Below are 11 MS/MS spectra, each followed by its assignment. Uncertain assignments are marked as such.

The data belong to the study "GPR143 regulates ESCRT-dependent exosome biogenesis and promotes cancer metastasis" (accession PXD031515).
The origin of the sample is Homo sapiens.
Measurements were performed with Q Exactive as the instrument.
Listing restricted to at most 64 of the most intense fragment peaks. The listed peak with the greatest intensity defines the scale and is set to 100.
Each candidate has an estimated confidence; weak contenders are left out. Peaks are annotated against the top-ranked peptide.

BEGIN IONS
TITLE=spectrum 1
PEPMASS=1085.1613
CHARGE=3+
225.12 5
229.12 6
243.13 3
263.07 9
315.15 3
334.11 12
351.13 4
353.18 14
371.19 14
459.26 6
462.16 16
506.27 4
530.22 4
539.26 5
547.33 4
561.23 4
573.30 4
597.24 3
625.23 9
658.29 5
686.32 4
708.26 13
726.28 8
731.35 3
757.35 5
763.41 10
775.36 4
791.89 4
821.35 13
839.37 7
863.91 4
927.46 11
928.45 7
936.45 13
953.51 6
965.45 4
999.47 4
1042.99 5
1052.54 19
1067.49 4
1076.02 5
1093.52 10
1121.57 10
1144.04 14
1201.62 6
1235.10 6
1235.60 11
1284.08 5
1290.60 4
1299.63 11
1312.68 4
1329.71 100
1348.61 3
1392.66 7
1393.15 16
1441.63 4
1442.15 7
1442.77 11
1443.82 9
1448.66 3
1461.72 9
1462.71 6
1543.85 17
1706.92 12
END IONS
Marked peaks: 225.12 (b2-18); 243.13 (b2); 353.18 (b3-18); 371.19 (b3); 459.26 (y5); 539.26 (b4-18); 573.30 (y6); 686.32 (b5); 731.35 (y14(2+)); 863.91 (y17(2+)); 928.45 (y18(2+)); 936.45 (y9); 999.47 (y20(2+)); 1042.99 (y21(2+)); 1067.49 (y10); 1144.04 (y23(2+)); 1235.10 (y25-98(2+)); 1235.60 (y25-98(2+) M+1); 1284.08 (y25(2+)); 1299.63 (b12-98); 1348.61 (y26(2+)); 1392.66 (y27-98(2+)); 1393.15 (y27-98(2+) M+1); 1441.63 (y27(2+)); 1442.15 (y27(2+) M+1); 1461.72 (y14); 1462.71 (y14 M+1)
Ranking:
1) EIQWES(+79.97)LTTSAAEGAHPSPLMPHENPASGK picked at isotope +1	95%
Mods: phosphorylation on S6; From protein: G-protein coupled receptor 143 (GPR143, P51810); Order taken from the database: E1-I2, S6-L7, G14-H16, P17-L20, P22-E24, P26-K30

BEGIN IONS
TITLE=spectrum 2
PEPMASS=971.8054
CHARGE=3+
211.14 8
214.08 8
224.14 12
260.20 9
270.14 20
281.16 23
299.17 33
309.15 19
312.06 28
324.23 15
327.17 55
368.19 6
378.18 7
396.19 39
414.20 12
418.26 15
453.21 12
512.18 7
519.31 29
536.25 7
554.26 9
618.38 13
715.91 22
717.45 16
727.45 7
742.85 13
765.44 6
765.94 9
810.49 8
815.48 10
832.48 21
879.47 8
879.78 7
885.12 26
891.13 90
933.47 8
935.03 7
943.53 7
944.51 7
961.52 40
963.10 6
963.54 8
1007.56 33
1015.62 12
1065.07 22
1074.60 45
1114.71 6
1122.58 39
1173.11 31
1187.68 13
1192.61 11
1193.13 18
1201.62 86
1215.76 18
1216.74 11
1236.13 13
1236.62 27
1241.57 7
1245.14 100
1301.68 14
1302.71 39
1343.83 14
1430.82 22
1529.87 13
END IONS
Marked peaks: 214.08 (b3-98); 260.20 (y2); 312.06 (b3); 327.17 (b4-98); 414.20 (b5-98); 418.26 (y4); 512.18 (b5); 519.31 (y5); 618.38 (y6); 715.91 (y13(2+)); 717.45 (y7); 765.44 (y14(2+)); 765.94 (y14(2+) M+1); 832.48 (y8); 935.03 (y17-17(2+)); 943.53 (y17(2+)); 961.52 (y9); 1007.56 (y19(2+)); 1065.07 (y20(2+)); 1074.60 (y10); 1122.58 (y21(2+)); 1173.11 (y22(2+)); 1187.68 (y11); 1192.61 (y23-18(2+)); 1193.13 (y23-18(2+) M+1); 1201.62 (y23(2+)); 1236.13 (y24-18(2+)); 1236.62 (y24-17(2+)); 1245.14 (y24(2+)); 1301.68 (y25(2+)); 1302.71 (y12); 1430.82 (y13); 1529.87 (y14)
Ranking:
1) GSS(+79.97)LSGTDDGAQEVVKDILEDVVTSAIK	50%
2) GS(+79.97)SLSGTDDGAQEVVKDILEDVVTSAIK	45%
From protein: Brefeldin A-inhibited guanine nucleotide-exchange protein 2 (ARFGEF2, Q9Y6D5)

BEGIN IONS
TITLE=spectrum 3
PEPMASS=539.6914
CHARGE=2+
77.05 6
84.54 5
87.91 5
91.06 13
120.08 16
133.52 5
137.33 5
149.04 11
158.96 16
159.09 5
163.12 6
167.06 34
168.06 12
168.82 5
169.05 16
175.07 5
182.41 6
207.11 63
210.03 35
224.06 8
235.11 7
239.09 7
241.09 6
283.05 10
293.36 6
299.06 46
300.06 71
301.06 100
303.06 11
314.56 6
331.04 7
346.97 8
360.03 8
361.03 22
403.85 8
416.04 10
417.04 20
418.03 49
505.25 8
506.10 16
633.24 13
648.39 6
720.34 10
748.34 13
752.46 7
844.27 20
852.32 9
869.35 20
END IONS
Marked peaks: no assignments
Ranking: no reliable match

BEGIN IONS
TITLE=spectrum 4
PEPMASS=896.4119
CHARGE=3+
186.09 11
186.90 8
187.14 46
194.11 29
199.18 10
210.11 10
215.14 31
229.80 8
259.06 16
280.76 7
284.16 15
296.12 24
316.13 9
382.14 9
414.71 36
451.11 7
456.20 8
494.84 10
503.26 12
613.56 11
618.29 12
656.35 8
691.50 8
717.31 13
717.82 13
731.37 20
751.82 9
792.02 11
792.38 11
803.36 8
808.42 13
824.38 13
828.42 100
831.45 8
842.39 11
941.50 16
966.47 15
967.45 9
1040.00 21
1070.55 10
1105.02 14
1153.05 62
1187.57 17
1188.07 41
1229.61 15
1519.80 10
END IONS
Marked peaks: 187.14 (a2); 215.14 (b2); 284.16 (b3-98); 316.13 (int. EW); 382.14 (b3); 414.71 (y7(2+)); 503.26 (y4); 618.29 (y5); 731.37 (y6); 824.38 (b13-98(2+)); 828.42 (y7); 941.50 (y8); 966.47 (y15(2+)); 1040.00 (y16(2+)); 1070.55 (y9); 1153.05 (y18(2+))
Ranking:
1) TLS(+79.97)PEFNERFEWELPLDEAQR picked at isotope +1	98%
Mods: phosphorylation on S3; From protein: Extended synaptotagmin-1 (ESYT1, Q9BSJ8); Order taken from the database: T1-L2, P4-E5, N7-W12, E18-R21

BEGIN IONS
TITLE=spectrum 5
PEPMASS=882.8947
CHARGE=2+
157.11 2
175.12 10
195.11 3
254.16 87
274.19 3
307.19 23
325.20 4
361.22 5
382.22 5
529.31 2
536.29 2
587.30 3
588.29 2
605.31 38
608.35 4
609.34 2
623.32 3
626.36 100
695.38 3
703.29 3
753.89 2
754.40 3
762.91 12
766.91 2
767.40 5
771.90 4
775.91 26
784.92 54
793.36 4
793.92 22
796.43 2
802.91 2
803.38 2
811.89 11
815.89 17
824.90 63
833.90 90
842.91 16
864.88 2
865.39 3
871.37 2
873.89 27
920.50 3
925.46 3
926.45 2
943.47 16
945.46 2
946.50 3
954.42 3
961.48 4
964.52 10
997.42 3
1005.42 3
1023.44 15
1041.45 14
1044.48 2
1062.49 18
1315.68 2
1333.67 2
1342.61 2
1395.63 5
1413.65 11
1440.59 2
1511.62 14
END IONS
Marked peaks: 157.11 (y1-18); 175.12 (y1); 195.11 (int. PP); 254.16 (b2); 274.19 (y2); 307.19 (b3-18); 325.20 (b3); 361.22 (y3); 382.22 (b4); 529.31 (y5); 536.29 (b6); 605.31 (b7-98); 608.35 (y6-18); 609.34 (y6-18 M+1); 626.36 (y6); 695.38 (y7-98); 703.29 (b7); 793.36 (y7); 796.43 (y8-98); 833.90 (p-98(2+)); 871.37 (b9); 873.89 (p-18(2+)); 954.42 (b10-18); 964.52 (y10-98); 1041.45 (b11-98); 1044.48 (y10-18); 1062.49 (y10); 1342.61 (y14-98); 1413.65 (y15-98); 1440.59 (y14); 1511.62 (y15)
Ranking:
1) RPAGPGS(+79.97)PATS(+79.97)PPASVR	98%
Mods: phosphorylation on S7 and phosphorylation on S11; Precursor error: -0.5 ppm; From protein: G-protein coupled receptor 143 (GPR143, P51810); Order taken from the database: R1-P2, P5-G6, P8-A9, P13-A14

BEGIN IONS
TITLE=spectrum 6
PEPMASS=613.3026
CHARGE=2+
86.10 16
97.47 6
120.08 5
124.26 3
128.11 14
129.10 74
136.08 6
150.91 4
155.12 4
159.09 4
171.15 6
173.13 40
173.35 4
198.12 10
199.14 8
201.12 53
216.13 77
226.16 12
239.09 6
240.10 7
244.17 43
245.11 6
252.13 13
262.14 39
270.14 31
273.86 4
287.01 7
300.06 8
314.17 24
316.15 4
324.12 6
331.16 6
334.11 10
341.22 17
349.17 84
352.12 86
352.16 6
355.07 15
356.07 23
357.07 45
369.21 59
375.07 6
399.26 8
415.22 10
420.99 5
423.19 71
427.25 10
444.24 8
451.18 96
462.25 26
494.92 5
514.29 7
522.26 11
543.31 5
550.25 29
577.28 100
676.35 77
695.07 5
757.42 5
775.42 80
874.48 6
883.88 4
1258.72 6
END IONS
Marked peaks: no assignments
Ranking: unassigned

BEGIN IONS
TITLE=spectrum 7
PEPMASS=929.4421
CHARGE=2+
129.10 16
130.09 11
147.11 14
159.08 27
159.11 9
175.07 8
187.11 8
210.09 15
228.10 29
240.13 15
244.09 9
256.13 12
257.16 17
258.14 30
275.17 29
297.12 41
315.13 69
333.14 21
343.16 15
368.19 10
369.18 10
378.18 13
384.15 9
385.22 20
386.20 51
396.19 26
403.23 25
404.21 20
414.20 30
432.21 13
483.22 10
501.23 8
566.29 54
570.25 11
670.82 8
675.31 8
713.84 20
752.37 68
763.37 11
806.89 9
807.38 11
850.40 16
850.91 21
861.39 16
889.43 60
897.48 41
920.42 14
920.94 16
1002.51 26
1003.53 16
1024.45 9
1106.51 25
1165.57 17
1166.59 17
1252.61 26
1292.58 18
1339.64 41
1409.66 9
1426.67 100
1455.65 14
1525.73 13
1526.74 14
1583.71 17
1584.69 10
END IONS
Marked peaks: no assignments
Ranking: none found

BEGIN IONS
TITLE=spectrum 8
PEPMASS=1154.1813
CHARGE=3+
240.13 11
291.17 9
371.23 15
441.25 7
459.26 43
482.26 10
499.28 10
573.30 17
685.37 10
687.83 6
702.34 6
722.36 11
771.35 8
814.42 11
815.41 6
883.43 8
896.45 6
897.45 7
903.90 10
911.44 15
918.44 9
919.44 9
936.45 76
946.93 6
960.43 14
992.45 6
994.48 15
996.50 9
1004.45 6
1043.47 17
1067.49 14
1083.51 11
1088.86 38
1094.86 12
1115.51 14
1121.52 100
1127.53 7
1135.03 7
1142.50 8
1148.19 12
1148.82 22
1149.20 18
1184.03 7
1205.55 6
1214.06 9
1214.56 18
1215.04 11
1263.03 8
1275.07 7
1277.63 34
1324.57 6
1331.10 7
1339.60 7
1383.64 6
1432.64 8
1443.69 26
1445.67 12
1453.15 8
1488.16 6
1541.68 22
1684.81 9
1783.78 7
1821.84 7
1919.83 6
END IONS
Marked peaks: 240.13 (b2-18); 291.17 (y3); 371.23 (b3); 441.25 (y5-18); 459.26 (y5); 482.26 (b4-17); 499.28 (b4); 573.30 (y6); 685.37 (b5); 702.34 (y7); 722.36 (y14-98(2+)); 771.35 (y14(2+)); 814.42 (b6); 815.41 (b6 M+1); 883.43 (b7-98); 903.90 (y17(2+)); 911.44 (b17-98(2+)); 918.44 (y9-18); 919.44 (y9-17); 936.45 (y9); 960.43 (b17(2+)); 996.50 (b8-98); 1043.47 (b19-98(2+)); 1067.49 (y10); 1121.52 (p-98(3+)); 1135.03 (y23-98(2+)); 1148.19 (p-18(3+)); 1184.03 (y23(2+)); 1214.06 (b22-98(2+)); 1214.56 (b22-98(2+) M+1); 1215.04 (b22-98(2+) M+2); 1263.03 (b22(2+)); 1275.07 (y25-98(2+)); 1277.63 (y12); 1331.10 (b24-98(2+)); 1339.60 (y26-98(2+)); 1432.64 (y27-98(2+)); 1443.69 (y14-98); 1541.68 (y14); 1684.81 (b16-98); 1919.83 (b17)
Ranking:
1) KEIQWES(+79.97)LTTSAAEGAHPS(+79.97)PLMPHENPASGK	90%
Mods: phosphorylation on S7 and phosphorylation on S19; Precursor error: +0.4 ppm; From protein: G-protein coupled receptor 143 (GPR143, P51810); Order taken from the database: K1-I3, S7-L8, T9-E14, G15-H17, P18-S19, P20-L21, P23-H24, P27-A28, S29-K31

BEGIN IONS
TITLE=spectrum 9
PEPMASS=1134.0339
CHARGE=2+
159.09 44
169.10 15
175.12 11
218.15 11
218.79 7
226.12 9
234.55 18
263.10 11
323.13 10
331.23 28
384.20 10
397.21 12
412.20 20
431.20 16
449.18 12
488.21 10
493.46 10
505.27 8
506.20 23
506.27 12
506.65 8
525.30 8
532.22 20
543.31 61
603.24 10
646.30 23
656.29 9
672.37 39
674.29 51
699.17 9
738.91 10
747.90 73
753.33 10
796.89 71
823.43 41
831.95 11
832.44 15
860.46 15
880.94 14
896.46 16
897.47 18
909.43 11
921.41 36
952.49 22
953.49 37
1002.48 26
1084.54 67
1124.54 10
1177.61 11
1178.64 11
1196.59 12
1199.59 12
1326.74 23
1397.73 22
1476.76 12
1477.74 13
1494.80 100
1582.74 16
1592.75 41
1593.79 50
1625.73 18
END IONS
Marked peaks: 159.09 (imm W); 169.10 (int. PA); 218.15 (y2); 226.12 (int. GPA); 263.10 (b2); 331.23 (y3); 397.21 (int. PPTT); 412.20 (int. WGPA); 449.18 (b3); 506.20 (b4); 525.30 (y5-18); 543.31 (y5); 646.30 (a6); 656.29 (b6-18); 672.37 (int. PPTTFK); 674.29 (b6); 747.90 (y14-98(2+)); 753.33 (b7-18); 796.89 (y14(2+)); 823.43 (y8-98); 831.95 (y16-98(2+)); 832.44 (y16-98(2+) M+1); 860.46 (y17-98(2+)); 880.94 (y16(2+)); 909.43 (y17(2+)); 921.41 (y8); 953.49 (y18-98(2+)); 1002.48 (y18(2+)); 1084.54 (p-98(2+)); 1124.54 (p-18(2+)); 1397.73 (y13-98); 1494.80 (y14-98); 1592.75 (y14)
Ranking:
1) FDWGPAPPTTFKPNS(+79.97)PDLAK picked at isotope +1	99%
Mods: phosphorylation on S15; From protein: Protocadherin-9 (PCDH9, Q9HC56); Order taken from the database: F1-D2, P5-A6, P7-K12, P13-S15, P16-D17, A19-K20

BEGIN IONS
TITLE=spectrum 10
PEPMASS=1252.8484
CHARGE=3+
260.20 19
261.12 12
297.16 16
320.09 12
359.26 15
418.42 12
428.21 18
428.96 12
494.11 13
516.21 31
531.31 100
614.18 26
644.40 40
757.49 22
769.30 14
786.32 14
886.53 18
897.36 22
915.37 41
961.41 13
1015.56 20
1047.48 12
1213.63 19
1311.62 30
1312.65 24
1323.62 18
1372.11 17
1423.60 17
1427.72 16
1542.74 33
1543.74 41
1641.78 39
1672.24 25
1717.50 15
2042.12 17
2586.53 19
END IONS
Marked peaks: no assignments
Ranking: no peptide assigned

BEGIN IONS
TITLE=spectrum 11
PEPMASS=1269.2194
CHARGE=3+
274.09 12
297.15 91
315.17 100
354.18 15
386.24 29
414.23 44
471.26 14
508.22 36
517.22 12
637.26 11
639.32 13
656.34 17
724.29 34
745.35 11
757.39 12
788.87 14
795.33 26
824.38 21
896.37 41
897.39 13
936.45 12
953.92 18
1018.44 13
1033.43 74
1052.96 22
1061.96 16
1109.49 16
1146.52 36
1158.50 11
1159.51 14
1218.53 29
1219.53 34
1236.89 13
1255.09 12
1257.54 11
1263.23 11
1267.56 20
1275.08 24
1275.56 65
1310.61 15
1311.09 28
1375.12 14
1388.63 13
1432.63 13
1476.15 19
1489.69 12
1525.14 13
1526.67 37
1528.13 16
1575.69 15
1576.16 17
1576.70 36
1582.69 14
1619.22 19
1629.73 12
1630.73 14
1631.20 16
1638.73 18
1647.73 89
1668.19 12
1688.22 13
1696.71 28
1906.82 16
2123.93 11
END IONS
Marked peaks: 297.15 (b3-18); 315.17 (b3); 386.24 (a4); 414.23 (b4); 471.26 (b5); 508.22 (y4); 517.22 (y9(2+)); 637.26 (y5); 639.32 (b7-17); 656.34 (b7); 724.29 (y6); 745.35 (y13(2+)); 757.39 (b8); 788.87 (y14(2+)); 795.33 (y7); 824.38 (y15(2+)); 896.37 (y8); 953.92 (y18(2+)); 1018.44 (y19(2+)); 1033.43 (y9); 1052.96 (y20-98(2+)); 1109.49 (y21-98(2+)); 1146.52 (y10); 1158.50 (y21(2+)); 1159.51 (b12); 1218.53 (y23-98(2+)); 1257.54 (y11-18); 1275.08 (y24-98(2+)); 1275.56 (y11); 1310.61 (y25-98(2+)); 1311.09 (y25-98(2+) M+1); 1375.12 (y26-98(2+)); 1388.63 (y12); 1432.63 (y27-98(2+)); 1476.15 (y28-98(2+)); 1489.69 (y13); 1525.14 (y28(2+)); 1526.67 (y29-98(2+)); 1619.22 (y31-98(2+)); 1629.73 (y15-18); 1630.73 (y15-17); 1668.19 (y31(2+)); 1696.71 (y32(2+)); 1906.82 (y18)
Ranking:
1) VSQVGGQTSDEALSMLS(+79.97)EGSDASTIEIHTASESC(+57.02)NK	75%
2) VSQVGGQTSDEALS(+79.97)MLSEGSDASTIEIHTASESC(+57.02)NK	20%
From protein: G-protein coupled receptor 143 (GPR143, P51810)